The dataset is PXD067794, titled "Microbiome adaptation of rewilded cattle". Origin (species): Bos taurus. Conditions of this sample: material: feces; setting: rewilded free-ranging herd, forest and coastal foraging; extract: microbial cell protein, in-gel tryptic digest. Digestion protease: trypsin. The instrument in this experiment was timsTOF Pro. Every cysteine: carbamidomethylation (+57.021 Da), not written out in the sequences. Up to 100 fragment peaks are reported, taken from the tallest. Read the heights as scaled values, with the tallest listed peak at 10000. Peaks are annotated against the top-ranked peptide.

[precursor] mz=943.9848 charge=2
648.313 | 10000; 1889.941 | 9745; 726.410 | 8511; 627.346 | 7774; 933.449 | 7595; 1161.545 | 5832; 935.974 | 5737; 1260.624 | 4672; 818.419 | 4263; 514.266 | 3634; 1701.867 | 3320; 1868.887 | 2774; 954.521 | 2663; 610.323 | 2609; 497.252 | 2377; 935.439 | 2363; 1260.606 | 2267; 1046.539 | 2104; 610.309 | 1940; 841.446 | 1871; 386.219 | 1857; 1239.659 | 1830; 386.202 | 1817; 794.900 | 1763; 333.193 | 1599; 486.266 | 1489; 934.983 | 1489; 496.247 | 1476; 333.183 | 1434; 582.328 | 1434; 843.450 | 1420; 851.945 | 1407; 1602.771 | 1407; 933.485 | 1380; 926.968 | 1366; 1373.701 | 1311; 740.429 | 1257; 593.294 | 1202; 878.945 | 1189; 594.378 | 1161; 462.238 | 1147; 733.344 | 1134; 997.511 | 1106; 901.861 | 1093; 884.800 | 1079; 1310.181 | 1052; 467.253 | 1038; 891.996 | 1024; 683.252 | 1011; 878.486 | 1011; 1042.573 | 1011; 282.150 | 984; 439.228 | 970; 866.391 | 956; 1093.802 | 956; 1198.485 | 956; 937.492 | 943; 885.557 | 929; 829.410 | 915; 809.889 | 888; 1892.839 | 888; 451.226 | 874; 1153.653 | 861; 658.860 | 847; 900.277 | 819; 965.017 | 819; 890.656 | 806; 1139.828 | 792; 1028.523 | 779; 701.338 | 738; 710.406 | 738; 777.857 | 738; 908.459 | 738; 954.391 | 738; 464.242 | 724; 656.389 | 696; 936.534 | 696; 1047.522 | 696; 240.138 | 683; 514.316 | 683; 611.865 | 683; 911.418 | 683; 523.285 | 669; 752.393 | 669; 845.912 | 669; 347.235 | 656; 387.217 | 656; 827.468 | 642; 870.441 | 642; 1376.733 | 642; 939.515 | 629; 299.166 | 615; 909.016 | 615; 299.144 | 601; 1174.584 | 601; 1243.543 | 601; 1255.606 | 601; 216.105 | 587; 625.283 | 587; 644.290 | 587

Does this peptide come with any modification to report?
None to report.

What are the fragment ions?
333.19 is y3, 462.24 is y4, 648.31 is y5, 818.42 is y7, 933.45 is y8, 1046.54 is y9, 1161.55 is y10, 1260.62 is y11, 1373.70 is y12, 794.90 is y14^2, 1701.87 is y15, 299.17 is b3, 386.20 is b4, 514.27 is b5, 627.35 is b6, 726.41 is b7, 841.45 is b8, 954.52 is b9, 1239.66 is b12, 1028.52 is y9-H2O, 282.15 is b3-NH3, 496.25 is b5-H2O, 610.32 is b6-NH3, 937.49 is b9-NH3, 486.27 is a5, 934.98 is prec-H2O^2

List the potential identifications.
NALSQIVDIDGIWEGTR (confidence 0.99)

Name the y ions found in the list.
y3, y4, y5, y7, y8, y9, y10, y11, y12, y14 and y15.

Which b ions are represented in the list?
b3, b4, b5, b6, b7, b8, b9 and b12.

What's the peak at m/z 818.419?
m/z 818.419 corresponds to y7, i.e. the last 7 residues (GIWEGTR), charge 1+.